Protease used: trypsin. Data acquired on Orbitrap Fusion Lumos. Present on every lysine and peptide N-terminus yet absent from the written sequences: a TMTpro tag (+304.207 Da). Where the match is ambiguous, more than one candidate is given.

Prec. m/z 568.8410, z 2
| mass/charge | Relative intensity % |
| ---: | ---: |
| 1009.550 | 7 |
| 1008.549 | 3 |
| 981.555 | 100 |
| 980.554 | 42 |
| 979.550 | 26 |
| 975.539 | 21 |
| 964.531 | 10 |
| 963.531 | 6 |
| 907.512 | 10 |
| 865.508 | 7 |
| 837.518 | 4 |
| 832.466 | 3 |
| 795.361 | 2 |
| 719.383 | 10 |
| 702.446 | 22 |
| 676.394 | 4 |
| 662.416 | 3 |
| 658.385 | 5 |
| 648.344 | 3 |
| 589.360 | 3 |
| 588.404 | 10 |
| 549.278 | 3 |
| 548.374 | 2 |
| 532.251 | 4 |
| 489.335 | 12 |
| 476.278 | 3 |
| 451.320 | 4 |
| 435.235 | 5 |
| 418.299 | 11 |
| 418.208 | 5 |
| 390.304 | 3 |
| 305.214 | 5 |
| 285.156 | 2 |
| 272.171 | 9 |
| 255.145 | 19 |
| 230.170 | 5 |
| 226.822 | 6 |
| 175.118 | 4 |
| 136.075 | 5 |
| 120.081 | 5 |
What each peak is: 175.118 y_1, 272.171 y_2, 435.235 y_3, 549.278 y_4, 648.344 y_5, 719.383 y_6, 418.299 b_1, 489.335 b_2, 588.404 b_3, 702.446 b_4, 865.508 b_5, 255.145 y_2-NH3, 418.208 y_3-NH3, 532.251 y_4-NH3, 390.304 a_1, 837.518 a_5, 285.156 internal-AVN, 136.075 imm. Y, 305.214 tag ion
Sequences that fit:
* IAVNYPR (prob. 0.99)
Monoisotopic mass: 1135.6674 Da
Precursor error: +0.0 ppm
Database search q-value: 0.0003